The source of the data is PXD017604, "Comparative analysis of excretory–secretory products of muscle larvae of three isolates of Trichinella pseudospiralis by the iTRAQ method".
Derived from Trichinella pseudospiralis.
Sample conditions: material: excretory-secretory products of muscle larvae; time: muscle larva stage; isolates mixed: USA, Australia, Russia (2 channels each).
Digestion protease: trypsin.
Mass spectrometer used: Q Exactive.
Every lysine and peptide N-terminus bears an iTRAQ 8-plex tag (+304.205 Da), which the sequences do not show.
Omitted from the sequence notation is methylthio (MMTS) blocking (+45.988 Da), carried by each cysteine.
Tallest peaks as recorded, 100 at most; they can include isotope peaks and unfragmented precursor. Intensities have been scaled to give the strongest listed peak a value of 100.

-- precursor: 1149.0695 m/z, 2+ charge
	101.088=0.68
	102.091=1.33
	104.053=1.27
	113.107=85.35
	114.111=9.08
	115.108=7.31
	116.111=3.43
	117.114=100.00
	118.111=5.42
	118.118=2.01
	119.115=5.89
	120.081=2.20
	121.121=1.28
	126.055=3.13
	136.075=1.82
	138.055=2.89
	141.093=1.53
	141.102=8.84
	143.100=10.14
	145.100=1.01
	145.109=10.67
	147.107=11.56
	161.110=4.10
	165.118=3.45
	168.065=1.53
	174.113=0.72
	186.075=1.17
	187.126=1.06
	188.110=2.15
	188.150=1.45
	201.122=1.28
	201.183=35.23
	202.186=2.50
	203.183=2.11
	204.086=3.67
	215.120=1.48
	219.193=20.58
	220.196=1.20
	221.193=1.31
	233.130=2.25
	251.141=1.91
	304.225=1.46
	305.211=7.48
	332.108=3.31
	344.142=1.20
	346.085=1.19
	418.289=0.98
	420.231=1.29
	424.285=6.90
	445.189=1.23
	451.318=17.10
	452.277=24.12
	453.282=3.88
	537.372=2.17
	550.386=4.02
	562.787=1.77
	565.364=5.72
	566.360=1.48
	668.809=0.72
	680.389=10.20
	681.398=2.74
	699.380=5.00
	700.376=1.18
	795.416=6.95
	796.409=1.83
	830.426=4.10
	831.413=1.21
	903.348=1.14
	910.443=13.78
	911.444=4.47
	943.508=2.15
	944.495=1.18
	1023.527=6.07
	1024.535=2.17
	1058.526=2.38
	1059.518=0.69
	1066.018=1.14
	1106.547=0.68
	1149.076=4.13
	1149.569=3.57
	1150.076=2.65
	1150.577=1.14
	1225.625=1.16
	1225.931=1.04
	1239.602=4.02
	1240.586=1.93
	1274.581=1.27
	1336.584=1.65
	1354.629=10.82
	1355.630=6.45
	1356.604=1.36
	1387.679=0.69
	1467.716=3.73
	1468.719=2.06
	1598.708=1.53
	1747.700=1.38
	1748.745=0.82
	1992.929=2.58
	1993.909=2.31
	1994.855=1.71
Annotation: 451.318 -> y1; 550.386 -> y2; 699.380 -> y3; 830.426 -> y4; 943.508 -> y5; 1058.526 -> y6; 1387.679 -> y9; 452.277 -> b1; 565.364 -> b2; 680.389 -> b3; 795.416 -> b4; 910.443 -> b5; 1023.527 -> b6; 1239.602 -> b8; 1354.629 -> b9; 1467.716 -> b10; 1106.547 -> b7-18; 424.285 -> a1; 537.372 -> a2; 332.108 -> internal TDD; 344.142 -> internal LDD; 346.085 -> internal DDD; 445.189 -> internal DDLT; 104.053 -> imm. M; 305.211 -> tag ion; 113.107 -> reporter; 114.111 -> reporter; 115.108 -> reporter; 116.111 -> reporter; 117.114 -> reporter; 118.111 -> reporter; 118.118 -> reporter; 119.115 -> reporter; 121.121 -> reporter; 453.282 -> b1 isotope; 681.398 -> b3 isotope; 911.444 -> b5 isotope; 1024.535 -> b6 isotope; 1355.630 -> b9 isotope; 1468.719 -> b10 isotope
Candidate: FLDDDLTDDIMCVK
Confidence: near certain
Chemical formula: C85[13C]14H161N21[15N]2O32S3
Calculated monoisotopic mass: 2296.1251 Da
Share of listed intensity explained: 67%
Protein's organism: Bos taurus
Neutral mass: 2296.124 Da